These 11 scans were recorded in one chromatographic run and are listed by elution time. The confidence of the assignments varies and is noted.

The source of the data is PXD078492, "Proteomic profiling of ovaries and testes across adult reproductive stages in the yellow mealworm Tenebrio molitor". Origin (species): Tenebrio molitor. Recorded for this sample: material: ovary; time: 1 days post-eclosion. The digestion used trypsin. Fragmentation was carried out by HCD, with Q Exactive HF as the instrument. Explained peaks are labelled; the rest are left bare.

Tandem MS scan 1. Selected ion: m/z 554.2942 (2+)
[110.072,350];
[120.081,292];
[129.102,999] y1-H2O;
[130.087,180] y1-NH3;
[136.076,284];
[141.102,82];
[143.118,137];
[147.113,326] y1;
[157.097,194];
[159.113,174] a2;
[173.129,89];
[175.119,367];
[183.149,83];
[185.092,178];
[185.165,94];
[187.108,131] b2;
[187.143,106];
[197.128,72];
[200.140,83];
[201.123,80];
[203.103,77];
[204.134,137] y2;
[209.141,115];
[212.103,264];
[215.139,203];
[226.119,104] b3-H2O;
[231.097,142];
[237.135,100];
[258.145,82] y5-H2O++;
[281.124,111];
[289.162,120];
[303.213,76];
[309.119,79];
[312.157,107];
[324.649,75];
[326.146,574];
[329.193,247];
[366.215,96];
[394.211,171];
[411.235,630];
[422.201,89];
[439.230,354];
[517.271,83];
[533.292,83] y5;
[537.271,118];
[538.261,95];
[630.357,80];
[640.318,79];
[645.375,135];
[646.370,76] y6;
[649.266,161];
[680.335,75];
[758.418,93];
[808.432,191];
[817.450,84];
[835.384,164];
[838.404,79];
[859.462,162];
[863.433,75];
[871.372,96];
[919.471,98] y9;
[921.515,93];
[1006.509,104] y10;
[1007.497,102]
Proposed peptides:
- VSGDTITVEGK isolated at M+2 (highly likely, 90%)
Species: Tenebrio molitor

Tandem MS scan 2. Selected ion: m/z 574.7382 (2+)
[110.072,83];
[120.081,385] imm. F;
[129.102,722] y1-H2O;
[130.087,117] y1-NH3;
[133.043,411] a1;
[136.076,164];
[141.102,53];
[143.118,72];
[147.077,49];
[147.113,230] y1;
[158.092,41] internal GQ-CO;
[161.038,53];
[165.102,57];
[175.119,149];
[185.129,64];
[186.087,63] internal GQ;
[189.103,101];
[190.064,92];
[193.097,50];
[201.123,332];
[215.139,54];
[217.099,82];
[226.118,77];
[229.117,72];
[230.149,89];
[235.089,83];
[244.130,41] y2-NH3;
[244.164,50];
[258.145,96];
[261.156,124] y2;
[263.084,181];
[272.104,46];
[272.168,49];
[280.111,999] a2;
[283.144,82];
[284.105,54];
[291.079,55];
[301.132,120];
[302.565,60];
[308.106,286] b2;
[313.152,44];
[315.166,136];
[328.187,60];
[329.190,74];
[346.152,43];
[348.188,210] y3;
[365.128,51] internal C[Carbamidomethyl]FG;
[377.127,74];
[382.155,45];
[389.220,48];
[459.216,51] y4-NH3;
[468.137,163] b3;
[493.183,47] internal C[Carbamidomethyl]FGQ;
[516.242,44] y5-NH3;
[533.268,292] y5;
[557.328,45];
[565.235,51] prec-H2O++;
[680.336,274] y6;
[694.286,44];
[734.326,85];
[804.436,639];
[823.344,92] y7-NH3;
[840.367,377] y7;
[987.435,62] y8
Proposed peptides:
- C[Carbamidomethyl]FC[Carbamidomethyl]FGQSNK isolated at M+1 (almost certain, 99%)
Species: Tenebrio molitor

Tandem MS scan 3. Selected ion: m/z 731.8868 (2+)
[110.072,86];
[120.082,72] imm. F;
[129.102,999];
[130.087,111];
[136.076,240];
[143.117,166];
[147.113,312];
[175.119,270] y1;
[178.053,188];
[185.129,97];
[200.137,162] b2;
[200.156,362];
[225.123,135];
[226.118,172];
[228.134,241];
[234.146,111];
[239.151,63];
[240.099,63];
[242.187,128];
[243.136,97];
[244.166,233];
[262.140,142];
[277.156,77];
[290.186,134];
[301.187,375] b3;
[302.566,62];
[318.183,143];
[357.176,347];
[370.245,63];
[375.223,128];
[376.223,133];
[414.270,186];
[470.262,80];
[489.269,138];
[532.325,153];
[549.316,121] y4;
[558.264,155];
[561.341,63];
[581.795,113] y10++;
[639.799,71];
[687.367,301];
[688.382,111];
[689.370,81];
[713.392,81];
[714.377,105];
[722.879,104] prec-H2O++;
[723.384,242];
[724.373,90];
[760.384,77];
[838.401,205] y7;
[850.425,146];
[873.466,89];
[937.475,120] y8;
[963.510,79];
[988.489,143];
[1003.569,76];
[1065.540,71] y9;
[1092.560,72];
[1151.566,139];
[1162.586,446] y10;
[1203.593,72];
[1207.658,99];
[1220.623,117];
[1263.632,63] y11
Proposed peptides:
- KATPQVSSDNFLR (more likely than not, 75%)
- something else (less likely, 25%)

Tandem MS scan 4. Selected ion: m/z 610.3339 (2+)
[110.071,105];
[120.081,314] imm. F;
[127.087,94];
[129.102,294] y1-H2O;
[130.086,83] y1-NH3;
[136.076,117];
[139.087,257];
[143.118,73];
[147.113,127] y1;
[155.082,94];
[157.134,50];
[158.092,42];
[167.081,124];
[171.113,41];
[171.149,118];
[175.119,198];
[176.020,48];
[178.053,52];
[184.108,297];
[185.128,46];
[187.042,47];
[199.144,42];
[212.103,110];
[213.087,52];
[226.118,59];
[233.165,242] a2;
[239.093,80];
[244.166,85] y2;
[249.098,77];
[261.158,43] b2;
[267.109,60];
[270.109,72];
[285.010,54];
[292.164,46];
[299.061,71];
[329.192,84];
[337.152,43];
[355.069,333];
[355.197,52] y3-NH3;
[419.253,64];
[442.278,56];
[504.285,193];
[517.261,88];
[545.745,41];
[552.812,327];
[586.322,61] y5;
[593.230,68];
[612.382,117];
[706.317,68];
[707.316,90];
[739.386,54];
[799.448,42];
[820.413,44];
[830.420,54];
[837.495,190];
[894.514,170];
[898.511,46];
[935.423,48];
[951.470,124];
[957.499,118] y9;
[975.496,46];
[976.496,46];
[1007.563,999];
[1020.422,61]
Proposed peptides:
- FLGNTVVDQPK isolated at M+2 (more likely than not, 75%)
- something else (less likely, 25%)

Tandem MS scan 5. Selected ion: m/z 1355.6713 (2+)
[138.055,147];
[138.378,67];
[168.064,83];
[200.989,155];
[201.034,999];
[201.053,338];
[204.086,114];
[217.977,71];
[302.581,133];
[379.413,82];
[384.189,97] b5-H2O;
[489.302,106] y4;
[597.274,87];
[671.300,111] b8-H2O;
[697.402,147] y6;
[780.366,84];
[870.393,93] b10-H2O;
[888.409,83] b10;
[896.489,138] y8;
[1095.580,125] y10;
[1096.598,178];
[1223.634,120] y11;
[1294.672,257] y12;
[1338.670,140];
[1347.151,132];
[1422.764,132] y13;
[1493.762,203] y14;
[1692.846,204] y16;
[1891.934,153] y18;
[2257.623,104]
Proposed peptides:
- TGGSVSEAQAQAQAQAQAQAQAHLQTK isolated at M+2 (highly likely, 90%)
Species: Tenebrio molitor

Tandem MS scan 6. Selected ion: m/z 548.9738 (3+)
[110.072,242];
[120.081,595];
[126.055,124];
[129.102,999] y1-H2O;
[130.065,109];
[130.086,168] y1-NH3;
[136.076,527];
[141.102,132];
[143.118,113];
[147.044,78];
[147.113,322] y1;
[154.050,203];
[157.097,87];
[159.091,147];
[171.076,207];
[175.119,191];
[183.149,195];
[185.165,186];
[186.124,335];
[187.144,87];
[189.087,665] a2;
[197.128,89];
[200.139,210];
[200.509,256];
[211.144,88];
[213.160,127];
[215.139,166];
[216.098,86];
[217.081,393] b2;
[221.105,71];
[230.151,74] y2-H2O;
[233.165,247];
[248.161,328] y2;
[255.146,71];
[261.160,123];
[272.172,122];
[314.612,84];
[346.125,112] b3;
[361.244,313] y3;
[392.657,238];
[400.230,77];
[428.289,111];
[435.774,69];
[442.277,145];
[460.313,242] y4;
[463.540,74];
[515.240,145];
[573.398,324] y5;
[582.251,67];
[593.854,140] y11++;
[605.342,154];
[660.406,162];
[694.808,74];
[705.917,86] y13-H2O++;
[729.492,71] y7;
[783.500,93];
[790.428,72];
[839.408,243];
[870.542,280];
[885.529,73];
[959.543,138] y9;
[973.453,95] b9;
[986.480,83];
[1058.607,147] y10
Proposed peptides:
- SEEIKVDDGVLVLTK (almost certain, 99%)
Species: Tenebrio molitor

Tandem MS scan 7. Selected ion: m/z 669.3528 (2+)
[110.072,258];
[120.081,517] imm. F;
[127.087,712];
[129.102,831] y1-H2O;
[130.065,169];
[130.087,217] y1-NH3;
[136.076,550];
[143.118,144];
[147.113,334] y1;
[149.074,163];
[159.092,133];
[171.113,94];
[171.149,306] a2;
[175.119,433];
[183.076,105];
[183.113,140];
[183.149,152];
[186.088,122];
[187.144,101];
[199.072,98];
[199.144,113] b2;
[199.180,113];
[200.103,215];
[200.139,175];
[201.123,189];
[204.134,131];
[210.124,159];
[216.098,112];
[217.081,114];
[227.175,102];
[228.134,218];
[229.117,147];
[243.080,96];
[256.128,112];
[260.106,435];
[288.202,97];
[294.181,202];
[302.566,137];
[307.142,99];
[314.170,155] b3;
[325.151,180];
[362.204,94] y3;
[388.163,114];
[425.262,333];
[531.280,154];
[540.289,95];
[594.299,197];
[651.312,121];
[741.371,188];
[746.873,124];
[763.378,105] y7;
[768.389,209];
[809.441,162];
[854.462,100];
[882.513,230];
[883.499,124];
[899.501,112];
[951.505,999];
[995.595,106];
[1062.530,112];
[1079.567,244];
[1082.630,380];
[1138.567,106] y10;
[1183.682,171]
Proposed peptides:
- VVDLFC[Carbamidomethyl]AGITNK isolated at M+1 (about even, 60%)
- something else (about even, 40%)

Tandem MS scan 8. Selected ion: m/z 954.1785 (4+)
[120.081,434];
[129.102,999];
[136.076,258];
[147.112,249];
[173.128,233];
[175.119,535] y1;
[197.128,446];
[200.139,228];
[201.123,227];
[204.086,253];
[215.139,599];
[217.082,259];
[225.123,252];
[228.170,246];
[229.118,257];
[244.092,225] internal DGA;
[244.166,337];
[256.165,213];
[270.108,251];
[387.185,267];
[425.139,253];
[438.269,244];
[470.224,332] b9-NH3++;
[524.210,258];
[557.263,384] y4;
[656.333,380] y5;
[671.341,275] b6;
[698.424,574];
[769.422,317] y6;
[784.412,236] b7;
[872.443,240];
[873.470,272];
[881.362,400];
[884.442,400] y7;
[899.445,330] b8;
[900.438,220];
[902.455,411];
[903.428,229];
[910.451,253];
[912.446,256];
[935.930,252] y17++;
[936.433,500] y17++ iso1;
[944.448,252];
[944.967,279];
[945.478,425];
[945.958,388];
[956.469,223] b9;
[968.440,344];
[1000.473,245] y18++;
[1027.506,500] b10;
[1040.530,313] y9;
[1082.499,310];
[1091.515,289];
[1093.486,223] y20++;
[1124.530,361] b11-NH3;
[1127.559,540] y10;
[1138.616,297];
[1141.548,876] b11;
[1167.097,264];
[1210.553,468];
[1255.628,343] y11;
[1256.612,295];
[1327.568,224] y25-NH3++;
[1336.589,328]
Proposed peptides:
- KEGDIQLDGANPSADDADEGTDENVQSGVDIVMNHR isolated at M+2 (more likely than not, 65%)
- KEGDIQLDGANPSADDADEGTDEN[Deamidated]VQSGVDIVMNHR isolated at M+1 (less likely, 20%)
- KEGDIQLDGANPSADDADEGTDENVQ[Deamidated]SGVDIVMNHR isolated at M+1 (less likely, 5%)
The 1 Da shift has two readings: isotope or deamidation.
Species: Tenebrio molitor

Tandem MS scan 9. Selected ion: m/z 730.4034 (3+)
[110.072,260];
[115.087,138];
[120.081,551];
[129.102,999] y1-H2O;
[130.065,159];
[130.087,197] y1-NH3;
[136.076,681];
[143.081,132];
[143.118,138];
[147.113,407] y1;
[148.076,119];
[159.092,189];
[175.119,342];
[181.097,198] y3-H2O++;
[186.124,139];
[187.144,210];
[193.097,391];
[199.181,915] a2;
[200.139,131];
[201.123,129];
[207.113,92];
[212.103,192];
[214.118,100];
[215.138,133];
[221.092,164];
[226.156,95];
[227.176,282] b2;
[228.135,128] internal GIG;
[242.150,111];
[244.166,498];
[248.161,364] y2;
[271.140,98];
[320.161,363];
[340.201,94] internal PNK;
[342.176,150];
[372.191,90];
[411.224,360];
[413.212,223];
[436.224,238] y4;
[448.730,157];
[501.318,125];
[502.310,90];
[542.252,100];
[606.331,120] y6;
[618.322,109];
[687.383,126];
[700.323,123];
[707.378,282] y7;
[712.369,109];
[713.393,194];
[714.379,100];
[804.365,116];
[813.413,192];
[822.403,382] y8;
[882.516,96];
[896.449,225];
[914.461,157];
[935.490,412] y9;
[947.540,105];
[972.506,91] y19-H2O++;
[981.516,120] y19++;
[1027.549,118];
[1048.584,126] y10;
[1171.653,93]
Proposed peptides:
- IIPNKSDGTLTIIDTGIGMTK isolated at M+1 (highly likely, 90%)

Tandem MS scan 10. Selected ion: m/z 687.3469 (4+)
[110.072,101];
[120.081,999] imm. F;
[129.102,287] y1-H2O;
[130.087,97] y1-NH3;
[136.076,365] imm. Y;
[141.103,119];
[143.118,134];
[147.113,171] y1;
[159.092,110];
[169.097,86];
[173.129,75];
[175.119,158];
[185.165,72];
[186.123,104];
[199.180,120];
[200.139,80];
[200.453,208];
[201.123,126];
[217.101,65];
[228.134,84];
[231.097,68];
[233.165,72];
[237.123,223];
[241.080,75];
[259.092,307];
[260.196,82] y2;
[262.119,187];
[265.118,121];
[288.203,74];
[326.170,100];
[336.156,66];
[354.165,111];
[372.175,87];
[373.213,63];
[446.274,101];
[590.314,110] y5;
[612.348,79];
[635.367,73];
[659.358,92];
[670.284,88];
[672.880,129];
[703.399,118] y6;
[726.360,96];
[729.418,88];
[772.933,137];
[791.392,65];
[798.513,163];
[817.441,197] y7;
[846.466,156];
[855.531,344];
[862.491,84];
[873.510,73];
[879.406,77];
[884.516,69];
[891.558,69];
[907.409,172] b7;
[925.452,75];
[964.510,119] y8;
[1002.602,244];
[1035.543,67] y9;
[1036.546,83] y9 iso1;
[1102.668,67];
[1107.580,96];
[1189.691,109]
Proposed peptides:
- C[Carbamidomethyl]AYRENIKQDFLATAFNLNSEIK isolated at M+1 (highly likely, 90%)
Species: Tenebrio molitor

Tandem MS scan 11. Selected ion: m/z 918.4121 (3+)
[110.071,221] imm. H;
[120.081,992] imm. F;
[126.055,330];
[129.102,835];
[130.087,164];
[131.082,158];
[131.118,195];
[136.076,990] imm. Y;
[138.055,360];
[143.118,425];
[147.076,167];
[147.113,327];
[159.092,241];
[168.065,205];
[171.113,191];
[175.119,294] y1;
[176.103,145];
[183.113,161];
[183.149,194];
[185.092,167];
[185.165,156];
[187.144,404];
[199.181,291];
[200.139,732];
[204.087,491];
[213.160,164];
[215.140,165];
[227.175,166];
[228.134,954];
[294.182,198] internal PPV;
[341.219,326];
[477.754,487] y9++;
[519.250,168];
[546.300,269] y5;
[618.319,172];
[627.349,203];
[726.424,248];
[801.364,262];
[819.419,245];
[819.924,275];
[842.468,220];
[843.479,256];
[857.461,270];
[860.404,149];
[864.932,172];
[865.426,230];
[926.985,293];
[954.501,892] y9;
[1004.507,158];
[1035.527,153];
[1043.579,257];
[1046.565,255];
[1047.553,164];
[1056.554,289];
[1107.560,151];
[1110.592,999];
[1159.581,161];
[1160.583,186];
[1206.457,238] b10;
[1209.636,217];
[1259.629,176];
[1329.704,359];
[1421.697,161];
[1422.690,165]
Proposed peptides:
- EGDYHLC[Carbamidomethyl]AEMIFC[Carbamidomethyl]ATPPVDGNLSR isolated at M+1 (about even, 60%)
- something else (about even, 40%)